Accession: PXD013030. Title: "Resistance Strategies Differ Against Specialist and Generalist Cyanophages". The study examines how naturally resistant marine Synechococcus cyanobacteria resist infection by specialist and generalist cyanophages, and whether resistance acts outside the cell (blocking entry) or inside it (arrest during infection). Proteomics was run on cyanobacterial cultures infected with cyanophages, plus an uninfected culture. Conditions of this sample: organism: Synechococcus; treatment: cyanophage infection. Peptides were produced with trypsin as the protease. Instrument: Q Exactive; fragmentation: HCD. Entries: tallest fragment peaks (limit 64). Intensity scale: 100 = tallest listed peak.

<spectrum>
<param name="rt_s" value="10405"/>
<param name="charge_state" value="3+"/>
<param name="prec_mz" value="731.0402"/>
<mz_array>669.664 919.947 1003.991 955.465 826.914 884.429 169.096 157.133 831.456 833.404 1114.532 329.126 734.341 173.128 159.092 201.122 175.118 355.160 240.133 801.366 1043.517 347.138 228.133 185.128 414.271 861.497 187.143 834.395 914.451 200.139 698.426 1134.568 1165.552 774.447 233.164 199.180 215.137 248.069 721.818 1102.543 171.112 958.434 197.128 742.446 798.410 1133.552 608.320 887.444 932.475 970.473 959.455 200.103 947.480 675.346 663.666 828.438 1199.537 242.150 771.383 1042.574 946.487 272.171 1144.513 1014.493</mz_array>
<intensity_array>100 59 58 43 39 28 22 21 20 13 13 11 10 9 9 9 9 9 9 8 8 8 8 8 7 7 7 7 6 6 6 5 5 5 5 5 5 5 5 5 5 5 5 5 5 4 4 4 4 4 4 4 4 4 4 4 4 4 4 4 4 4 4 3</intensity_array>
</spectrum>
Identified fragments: {"y1 +R": 175.118, "y5": 608.320, "y6 +Y": 771.383, "y13++": 798.410, "y14++ +G": 826.914, "y15++ +D": 884.429, "y16++ +A": 919.947, "y17++ +A": 955.465, "y18++ +P": 1003.991, "y18+++": 669.664, "b2 +AI": 185.128, "a2": 157.133, "internal PA": 169.096, "internal IG": 171.112, "internal PAA": 240.133, "internal PAAD": 355.160, "imm. W": 159.092}
Candidate: AIPAADGSQRPIGWYFTQGR
How sure: 0.99
Modified residues: none
Formula: C99H147N29O28
Share of listed intensity explained: 60%
Bonds covered: 9 of 19
Stretches of unproven order: A1-I2, S8-W14, F16-G19